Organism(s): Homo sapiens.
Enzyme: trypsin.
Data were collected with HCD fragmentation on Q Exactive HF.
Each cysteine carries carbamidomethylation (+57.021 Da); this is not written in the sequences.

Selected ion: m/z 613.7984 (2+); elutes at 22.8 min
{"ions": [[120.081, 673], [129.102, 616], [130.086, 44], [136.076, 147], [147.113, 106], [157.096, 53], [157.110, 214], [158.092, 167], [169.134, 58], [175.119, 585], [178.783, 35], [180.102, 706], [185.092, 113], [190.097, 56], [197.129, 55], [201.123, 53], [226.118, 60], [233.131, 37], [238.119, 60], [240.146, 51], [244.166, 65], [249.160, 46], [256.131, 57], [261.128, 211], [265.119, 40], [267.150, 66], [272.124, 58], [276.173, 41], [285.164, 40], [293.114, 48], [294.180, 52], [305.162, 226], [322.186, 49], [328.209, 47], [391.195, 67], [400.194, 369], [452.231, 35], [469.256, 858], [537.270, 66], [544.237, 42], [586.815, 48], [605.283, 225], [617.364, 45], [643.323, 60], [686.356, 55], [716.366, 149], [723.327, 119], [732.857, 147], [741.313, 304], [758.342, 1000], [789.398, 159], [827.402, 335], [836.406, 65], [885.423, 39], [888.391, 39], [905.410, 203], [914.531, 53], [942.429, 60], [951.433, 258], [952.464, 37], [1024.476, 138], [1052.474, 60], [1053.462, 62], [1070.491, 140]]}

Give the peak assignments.
F immonium (120.081); y1-H2O (157.110); y1-NH3 (158.092); y1 (175.119); b2 (285.164); y2-NH3 (305.162); y2 (322.186); b3 (400.194); y3-NH3 (452.231); y3 (469.256); prec-NH3++ (605.283); b6 (643.323); b7-NH3 (741.313); b7 (758.342); y7 (827.402); b8-NH3 (888.391); b8 (905.410); y8 (942.429); a9 (1024.476); b9 (1052.474); y9-NH3 (1053.462); y9 (1070.491)

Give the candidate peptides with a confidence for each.
RQDGSVDFFR
Assignment confidence: 0.99
Alternatives: none

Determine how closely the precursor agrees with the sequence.
m/z calculated: 613.7993. Resulting error: -1.4 ppm.